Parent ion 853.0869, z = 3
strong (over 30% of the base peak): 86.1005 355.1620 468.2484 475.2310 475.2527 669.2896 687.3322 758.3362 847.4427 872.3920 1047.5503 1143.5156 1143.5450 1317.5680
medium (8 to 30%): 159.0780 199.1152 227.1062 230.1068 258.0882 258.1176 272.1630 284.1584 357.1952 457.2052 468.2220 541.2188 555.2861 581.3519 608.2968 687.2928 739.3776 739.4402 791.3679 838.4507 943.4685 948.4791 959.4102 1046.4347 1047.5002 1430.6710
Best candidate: SAIPEQIISSTLSSPSSNAPDPC(+57.02)AK - strong, 90%
Mods: carbamidomethylation on C23; Calculated monoisotopic mass: 2556.2377 Da; Share of listed intensity explained: 43%; Cleavages seen: 9 of 24; Observed mass: 2556.239 Da; Order not shown by the fragments: S1-A2, P4-T11, P15-S16, A19-D21, P22-K25
Annotated peaks: 159.08 -> b2; 272.16 -> b3; 355.16 -> int PEQ; 457.21 -> int PSSNA; 475.23 -> y4; 608.30 -> b6-H2O; 669.29 -> y6-H2O; 758.34 -> y7; 872.39 -> y8; 959.41 -> y9; 1143.52 -> y11; 1143.55 -> y22 2+; 1317.57 -> y13; 1430.67 -> y14

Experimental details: Sample: Homo sapiens. Experimental condition: material: induced pluripotent stem cells; strain: 32R1-P32. The digesting enzyme was trypsin. Recorded on TripleTOF 5600.